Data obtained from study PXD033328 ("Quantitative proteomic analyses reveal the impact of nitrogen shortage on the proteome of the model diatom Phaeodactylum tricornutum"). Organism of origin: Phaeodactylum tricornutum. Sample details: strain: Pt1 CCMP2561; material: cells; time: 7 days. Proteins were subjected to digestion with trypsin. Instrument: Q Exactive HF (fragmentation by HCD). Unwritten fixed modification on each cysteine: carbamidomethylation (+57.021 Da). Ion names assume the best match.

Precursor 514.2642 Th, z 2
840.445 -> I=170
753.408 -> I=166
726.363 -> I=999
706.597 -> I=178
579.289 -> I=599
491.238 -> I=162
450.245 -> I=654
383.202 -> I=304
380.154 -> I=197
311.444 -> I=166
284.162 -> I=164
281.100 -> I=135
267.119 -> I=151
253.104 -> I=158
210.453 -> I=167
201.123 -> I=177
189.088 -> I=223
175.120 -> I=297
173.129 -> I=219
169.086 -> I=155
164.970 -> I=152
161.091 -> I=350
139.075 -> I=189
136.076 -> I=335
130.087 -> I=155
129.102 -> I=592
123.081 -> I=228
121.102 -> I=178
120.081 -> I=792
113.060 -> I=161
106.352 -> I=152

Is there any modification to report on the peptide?
Negative.

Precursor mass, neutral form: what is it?
Result 1026.514 Da; calc: (m/z − 1.00728) × 2.

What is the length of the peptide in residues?
Peptide length = 9 residues.

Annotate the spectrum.
175.120 → y1
450.245 → y4
579.289 → y5
726.363 → y6
189.088 → b2
284.162 → b3-H2O
161.091 → a2
173.129 → internal SI-CO
201.123 → internal SI
120.081 → imm. F

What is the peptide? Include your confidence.
TSIFEGAFR
Posterior probability: 99%

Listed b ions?
b2.

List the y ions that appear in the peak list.
y1, y4, y5 and y6.

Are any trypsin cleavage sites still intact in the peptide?
No missed cleavages.

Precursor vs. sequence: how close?
The m/z calculates to 514.2640, so the error is +0.4 ppm.